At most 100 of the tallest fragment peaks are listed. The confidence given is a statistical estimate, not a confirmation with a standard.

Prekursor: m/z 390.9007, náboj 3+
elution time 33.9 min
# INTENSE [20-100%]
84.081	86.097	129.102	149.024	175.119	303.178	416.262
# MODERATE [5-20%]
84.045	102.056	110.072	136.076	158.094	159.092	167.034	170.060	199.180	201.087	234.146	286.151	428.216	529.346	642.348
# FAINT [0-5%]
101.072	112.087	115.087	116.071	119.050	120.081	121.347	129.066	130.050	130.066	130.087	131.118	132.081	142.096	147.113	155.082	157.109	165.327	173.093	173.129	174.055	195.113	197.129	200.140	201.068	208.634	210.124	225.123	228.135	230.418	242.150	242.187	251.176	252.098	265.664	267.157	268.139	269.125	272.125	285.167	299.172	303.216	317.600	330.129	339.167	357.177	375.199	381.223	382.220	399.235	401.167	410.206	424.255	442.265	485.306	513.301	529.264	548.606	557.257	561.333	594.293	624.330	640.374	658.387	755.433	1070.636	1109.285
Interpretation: LKAEAELLQR
Conf.: 98%
Not ruled out: none found
Molecular formula: C51H91N15O16; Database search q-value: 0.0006; Species: Felis catus; Precursor neutral mass: 1169.680 Da
What each peak is: immonium L/I = 86.097 | y3 = 416.262 | y2 = 303.178 | y1 = 175.119 | immonium K-NH3 = 84.081 | y4 = 529.346 | immonium E = 102.056 | immonium E-H2O = 84.045 | y2-NH3 = 286.151 | internal AE = 201.087 | b6 = 642.348 | y1-NH3 = 158.094 | immonium Q = 101.072 | internal AEAE = 401.167 | y5-H2O = 640.374 | internal LQ = 242.150 | internal AE-CO = 173.093 | y3-NH3 = 399.235 | internal AEA = 272.125 | y2-H2O = 285.167 | b5 = 513.301 | y5 = 658.387 | y3(2+) = 208.634 | b2 = 242.187 | b4 = 442.265 | immonium R-NH3 = 112.087 | y1-H2O = 157.109 | b4-H2O = 424.255 | internal EAE = 330.129 | b7 = 755.433 | b6-H2O = 624.330 | internal KA = 200.140 | a5 = 485.306

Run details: The material is from Felis catus. Conditions of this sample: material: brain tissue; health: healthy. Digestion of the proteins employed trypsin. Setup: Q Exactive HF, HCD.